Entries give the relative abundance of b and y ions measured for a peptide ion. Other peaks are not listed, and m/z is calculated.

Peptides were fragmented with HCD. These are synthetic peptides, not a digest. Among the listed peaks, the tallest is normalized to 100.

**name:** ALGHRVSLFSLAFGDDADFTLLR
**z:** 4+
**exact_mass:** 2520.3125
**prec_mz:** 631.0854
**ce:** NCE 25
Ion m/z    rel_int    Ion
175.119    7.5        y1+
185.128    4.0        b2+
242.150    7.6        b3+
288.203    14.3       y2+
325.205    5.9        y5++
401.287    20.1       y3+
491.285    9.0        b9++
502.335    59.0       y4+
534.801    12.9       b10++
535.310    8.8        b5+
591.343    25.7       b11++
626.862    100.0      b12++
649.403    37.1       y5+
700.396    24.0       b13++
728.907    10.8       b14++
764.430    40.0       y6+
786.420    10.4       b15++
843.934    34.9       b16++
844.420    43.2       y15++
936.966    22.6       b18++

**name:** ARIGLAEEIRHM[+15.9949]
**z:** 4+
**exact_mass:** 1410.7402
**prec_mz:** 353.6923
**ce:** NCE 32
Ion m/z    rel_int    Ion
166.053    18.6       y1+
228.146    55.1       b2+
303.112    9.3        y2+
341.230    5.5        b3+
351.174    5.9        y5++
356.211    2.6        b7++
398.251    100.0      b4+
415.695    9.0        y6++
451.213    9.0        y7++
459.213    12.8       y3+
511.335    16.5       b5+
572.297    19.2       y4+
701.340    28.0       y5+
830.383    8.1        y6+

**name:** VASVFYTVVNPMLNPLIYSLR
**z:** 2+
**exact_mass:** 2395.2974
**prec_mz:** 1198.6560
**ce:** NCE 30
Ion m/z    rel_int    Ion
175.119    8.9        y1+
258.145    8.3        b3+
375.235    4.1        y3+
538.298    18.5       y4+
651.382    3.0        y5+
768.393    3.3        b7+
861.519    26.5       y7+
867.461    3.2        b8+
975.562    21.8       y8+
1088.646   12.8       y9+
1316.740   100.0      y11+
1430.782   59.9       y12+
1529.851   45.1       y13+
1628.919   11.2       y14+
1729.967   9.6        y15+

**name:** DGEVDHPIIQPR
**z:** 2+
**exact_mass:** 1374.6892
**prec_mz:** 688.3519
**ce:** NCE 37
Ion m/z    rel_int    Ion
173.056    8.0        b2+
175.119    3.3        y1+
272.172    11.3       y2+
302.098    24.7       b3+
362.229    5.7        y6++
400.230    6.6        y3+
401.167    2.5        b4+
430.759    6.6        y7++
488.272    1.7        y8++
513.314    9.3        y4+
516.194    2.0        b5+
537.806    1.7        y9++
602.328    0.6        y10++
626.398    8.1        y5+
630.838    3.2        y11++
653.253    9.3        b6+
723.451    100.0      y6+
750.305    1.6        b7+
860.510    17.7       y7+
863.389    1.9        b8+
975.537    8.2        y8+
1074.605   1.5        y9+
1104.532   0.8        b10+
1203.648   0.1        y10+

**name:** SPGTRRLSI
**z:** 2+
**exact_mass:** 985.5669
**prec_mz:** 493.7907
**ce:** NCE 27
Ion m/z    rel_int    Ion
132.102    14.2       y1+
185.092    35.8       b2+
219.134    38.7       y2+
242.114    8.5        b3+
322.714    8.3        y5++
328.185    49.8       b6++
373.238    4.9        y6++
384.727    26.3       b7++
401.748    26.2       y7++
428.243    100.0      b8++
450.275    53.1       y8++
488.319    20.5       y4+
499.262    12.3       b5+

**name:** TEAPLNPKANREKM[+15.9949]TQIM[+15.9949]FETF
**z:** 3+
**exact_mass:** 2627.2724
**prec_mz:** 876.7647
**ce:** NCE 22
Ion m/z    rel_int    Ion
166.086    15.7       y1+
231.098    98.6       b2+
267.134    72.1       y2+
302.135    66.1       b3+
543.245    11.7       y4+
626.314    12.8       b6+
849.436    23.5       b15++
913.465    15.7       b16++
970.007    47.3       b17++
1001.990   51.7       y16++
1043.525   55.7       b18++
1059.011   18.3       y17++
1117.059   49.5       b19++
1164.080   100.0      y19++
1181.580   91.0       b20++
1199.598   67.6       y20++
1232.104   9.5        b21++

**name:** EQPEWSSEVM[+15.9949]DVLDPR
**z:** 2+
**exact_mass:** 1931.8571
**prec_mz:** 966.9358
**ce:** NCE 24
Ion m/z    rel_int    Ion
175.119    1.2        y1+
258.108    10.2       b2+
272.172    62.2       y2+
387.199    10.8       y3+
484.204    3.2        b4+
500.283    7.1        y4+
599.351    3.2        y5+
670.283    5.8        b5+
714.378    4.9        y6+
725.338    3.2        y12++
757.315    3.6        b6+
838.385    100.0      y14++
861.413    7.6        y7+
960.482    8.5        y8+
973.390    0.8        b8+
1072.458   2.6        b9+
1089.525   3.7        y9+
1176.557   9.6        y10+
1263.589   21.0       y11+
1449.668   5.8        y12+
1661.700   0.9        b14+
1675.763   3.8        y14+

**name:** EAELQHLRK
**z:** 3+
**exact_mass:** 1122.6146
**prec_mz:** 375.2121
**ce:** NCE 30
Ion m/z    rel_int    Ion
147.113    17.1       y1+
201.087    16.8       b2+
277.182    52.5       y4++
303.214    26.9       y2+
341.211    21.0       y5++
397.753    94.4       y6++
416.298    59.3       y3+
462.275    80.0       y7++
497.793    28.5       y8++
553.357    100.0      y4+
681.415    37.4       y5+
794.500    7.4        y6+

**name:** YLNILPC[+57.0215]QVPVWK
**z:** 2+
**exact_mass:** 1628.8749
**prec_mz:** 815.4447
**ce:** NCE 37
Ion m/z    rel_int    Ion
147.113    4.2        y1+
277.155    55.1       b2+
333.192    45.3       y2+
391.198    80.7       b3+
432.261    4.4        y3+
458.739    0.3        y7++
504.282    11.7       b4+
507.266    4.7        y8++
529.313    100.0      y4+
563.807    0.5        y9++
617.366    1.8        b5+
628.382    7.4        y5+
756.440    2.9        y6+
916.471    3.2        y7+
1013.524   24.2       y8+
1126.608   5.3        y9+
1239.692   0.6        y10+
1353.735   0.3        y11+

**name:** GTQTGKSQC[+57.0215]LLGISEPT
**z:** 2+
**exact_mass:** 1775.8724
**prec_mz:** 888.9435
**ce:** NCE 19
Ion m/z    rel_int    Ion
120.066    2.1        y1+
217.118    100.0      y2+
346.161    6.4        y3+
388.183    2.6        b4+
433.193    8.0        y4+
445.204    1.3        b5+
546.277    2.5        y5+
573.299    2.0        b6+
587.798    2.6        b11++
603.298    12.6       y6+
616.309    10.5       b12++
660.331    1.9        b7+
672.851    14.6       b13++
716.367    8.2        b14++
716.383    8.2        y7+
780.888    11.7       b15++
788.390    2.6        b8+
829.414    3.2        b16++
948.420    2.0        b9+
989.497    1.4        y9+
1061.504   7.4        b10+
1117.556   1.3        y10+
1174.589   20.7       b11+
1204.588   1.3        y11+
1231.610   4.5        b12+
1332.683   1.2        y12+
1344.694   25.3       b13+
1389.704   1.5        y13+
1431.726   6.0        b14+
1490.752   1.5        y14+
1560.769   35.5       b15+

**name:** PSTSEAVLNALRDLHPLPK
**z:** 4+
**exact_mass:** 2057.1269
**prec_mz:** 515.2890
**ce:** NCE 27
Ion m/z    rel_int    Ion
147.113    9.1        y1+
185.092    14.9       b2+
244.166    37.4       y2+
352.726    74.4       y6++
425.251    12.6       y11+++
454.302    47.9       y4+
462.945    38.7       y12+++
495.968    12.4       y13+++
502.214    15.4       b5+
535.618    33.2       b15+++
573.251    55.3       b6+
580.351    12.0       y10++
605.664    16.8       b17+++
620.338    9.0        b12++
625.355    14.9       y17+++
637.372    80.1       y11++
654.365    17.7       y18+++
672.320    37.5       b7+
677.852    77.5       b13++
693.914    100.0      y12++
743.449    27.1       y13++
778.967    40.2       y14++
802.923    8.9        b15++
843.489    10.2       y15++
887.005    29.5       y16++

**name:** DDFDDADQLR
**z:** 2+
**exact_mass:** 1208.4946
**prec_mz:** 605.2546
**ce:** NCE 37
Ion m/z    rel_int    Ion
175.119    91.3       y1+
231.061    38.8       b2+
288.203    16.4       y2+
378.130    17.2       b3+
416.262    57.3       y3+
531.289    20.2       y4+
602.326    62.2       y5+
717.353    82.7       y6+
832.380    100.0      y7+
979.448    25.8       y8+

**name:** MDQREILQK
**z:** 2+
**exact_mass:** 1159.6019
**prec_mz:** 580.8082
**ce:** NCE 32
Ion m/z    rel_int    Ion
147.113    34.3       y1+
247.075    3.9        b2+
275.171    18.4       y2+
330.642    3.1        b5++
375.133    1.4        b3+
387.184    7.0        b6++
388.255    12.6       y3+
443.726    4.2        b7++
457.775    100.0      y7++
501.340    3.5        y4+
507.755    2.6        b8++
515.288    5.1        y8++
531.234    3.9        b4+
630.382    1.8        y5+
773.361    41.3       b6+
886.445    68.3       b7+
914.542    3.2        y7+
1014.504   35.9       b8+